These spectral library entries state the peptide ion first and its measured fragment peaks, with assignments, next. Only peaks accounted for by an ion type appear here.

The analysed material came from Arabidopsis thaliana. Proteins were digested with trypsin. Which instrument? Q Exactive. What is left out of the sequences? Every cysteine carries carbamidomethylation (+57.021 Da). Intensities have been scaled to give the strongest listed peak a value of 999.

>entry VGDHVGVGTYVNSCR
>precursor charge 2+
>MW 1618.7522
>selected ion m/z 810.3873
       mz    I(rel) Annotation
  129.103       160        a2
  136.077       204     imm Y
  175.120       195        y1
  258.146        55  int. VGT
  381.192       284        a4
  409.184       437        b4
  480.261       292        a5
  508.258       266        b5
  565.273       177        b6
  635.302       124        y5
  664.344       124        b7
  721.369        54        b8
  899.406        55        y7
  956.430       483        y8
 1055.498       125        y9
 1112.524       999       y10
 1211.588       307       y11
Posterior probability: 0.99

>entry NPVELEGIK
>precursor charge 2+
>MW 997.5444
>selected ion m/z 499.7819
       mz    I(rel) Annotation
  129.103       746    y1-H2O
  130.087       488    y1-NH3
  147.113       891        y1
  169.134       522 int. PV-CO
  184.110       269        a2
  195.077       139    b2-NH3
  197.130       128   int. PV
  212.104       114        b2
  260.198       107        y2
  294.146       351    b3-NH3
  300.157       113  int. LEG
  311.177        99        b3
  317.219       510        y3
  428.253       214    y4-H2O
  442.760       692     y8^2+
  446.262       686        y4
  559.345       540        y5
  625.319        93 int. PVELEG
  670.380       698    y6-H2O
  688.388       999        y6
  787.453       619        y7
Posterior probability: 0.99

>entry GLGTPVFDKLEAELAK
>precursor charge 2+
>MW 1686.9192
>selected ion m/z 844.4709
       mz    I(rel) Annotation
  120.082       236     imm F
  129.103       405    y1-H2O
  130.087       194    y1-NH3
  131.082       238 int. GT-CO
  143.119       493        a2
  147.114       322        y1
  159.078       225   int. GT
  169.134       304 int. PV-CO
  171.114       496        b2
  197.129       273   int. PV
  200.141        79        a3
  218.151       343        y2
  228.135       348        b3
  301.189       111        a4
  311.172       140    b4-H2O
  329.184       266        b4
  331.235       184        y3
  408.225        60    b5-H2O
  459.227       192 int. PVFD
  507.298       115    b6-H2O
  531.318       172        y5
  582.323       162    y10^2+
  587.323       126 int. PVFDK
  631.853        70    y11^2+
  660.363       158        y6
  680.384       999    y12^2+
  700.406        96 int. PVFDKL
  730.909        95    y13^2+
  750.419       111 y14-H2O^2+
  750.910        64 y14-NH3^2+
  755.431        59    y7-H2O
  759.418       147    y14^2+
  773.446       227        y7
  835.467       202 parent-H2O^2+
  901.538       281        y8
 1016.570       269        y9
 1163.638       546       y10
 1262.710       151       y11
 1359.760       993       y12
 1517.842        74       y14
Posterior probability: 0.99

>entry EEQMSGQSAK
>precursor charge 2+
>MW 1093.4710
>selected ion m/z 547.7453
       mz    I(rel) Annotation
  129.103       640    y1-H2O
  130.088       105    y1-NH3
  147.114       260        y1
  159.076        56   int. SA
  216.097        52   int. QS
  218.152       135        y2
  219.079        52   int. MS
  231.099       219        a2
  240.098        79 int. EQ-H2O
  241.083       386    b2-H2O
  255.108        53 int. SGQ-H2O
  258.111       119   int. EQ
  259.092        74        b2
  273.119        94  int. SGQ
  305.184       320        y3
  369.142       677    b3-H2O
  409.697       187 y8-H2O^2+
  410.192        59 y8-NH3^2+
  433.244        72        y4
  490.265       393        y5
  560.266        60    y6-NH3
  577.298       999        y6
  708.338       597        y7
  819.370       247    y8-NH3
  836.396       122        y8
Posterior probability: 0.99